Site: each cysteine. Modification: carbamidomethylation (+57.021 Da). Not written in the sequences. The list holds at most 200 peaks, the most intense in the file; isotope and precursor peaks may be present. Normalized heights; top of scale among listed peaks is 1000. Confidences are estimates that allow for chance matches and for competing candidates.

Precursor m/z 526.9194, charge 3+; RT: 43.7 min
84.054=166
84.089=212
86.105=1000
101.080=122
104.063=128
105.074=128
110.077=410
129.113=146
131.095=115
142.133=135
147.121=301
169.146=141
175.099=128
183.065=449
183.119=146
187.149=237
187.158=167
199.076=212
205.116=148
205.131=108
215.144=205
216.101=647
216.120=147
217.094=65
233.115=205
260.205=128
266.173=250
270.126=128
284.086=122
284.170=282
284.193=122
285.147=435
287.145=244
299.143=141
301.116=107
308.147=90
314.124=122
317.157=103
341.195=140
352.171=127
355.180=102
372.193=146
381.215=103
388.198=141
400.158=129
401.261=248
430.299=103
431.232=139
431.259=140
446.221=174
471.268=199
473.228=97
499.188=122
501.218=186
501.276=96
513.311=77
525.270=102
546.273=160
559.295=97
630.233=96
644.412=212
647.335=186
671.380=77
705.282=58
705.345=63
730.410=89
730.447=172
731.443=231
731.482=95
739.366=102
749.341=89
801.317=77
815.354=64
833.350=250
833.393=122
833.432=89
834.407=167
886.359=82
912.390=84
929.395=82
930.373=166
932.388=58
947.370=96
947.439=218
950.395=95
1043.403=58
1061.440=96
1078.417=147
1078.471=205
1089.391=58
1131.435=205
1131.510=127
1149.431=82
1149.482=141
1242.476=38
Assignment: ITSQAMNGETDFHK
ID confidence: good
Formula: C66H103N19O24S
Theoretical neutral mass: 1577.7144 Da
Intensity explained: 15%
Backbone bonds with an ion: 8 of 13
Precursor neutral mass: 1577.736 Da
Order not shown by the fragments: I1-T2, S3-Q4, G8-T10, H13-K14
Explained peaks: 187.149 -> a2 | 215.144 -> b2 | 216.120 -> y3 2+ | 284.170 -> y2 | 431.232 -> y3 | 501.276 -> b5 | 546.273 -> y4 | 815.354 -> y7-H2O | 833.393 -> y7 | 929.395 -> y8-H2O | 947.439 -> y8 | 1061.440 -> y9-NH3 | 1078.471 -> y9 | 1131.510 -> y10-H2O | 1149.482 -> y10

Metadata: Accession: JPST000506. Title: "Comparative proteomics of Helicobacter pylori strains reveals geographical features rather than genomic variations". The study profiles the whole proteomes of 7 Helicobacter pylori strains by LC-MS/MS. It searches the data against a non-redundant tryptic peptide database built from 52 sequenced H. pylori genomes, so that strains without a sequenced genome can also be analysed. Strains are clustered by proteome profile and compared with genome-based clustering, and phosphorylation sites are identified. Conditions of this sample: organism: Helicobacter pylori. Digestion enzyme: trypsin.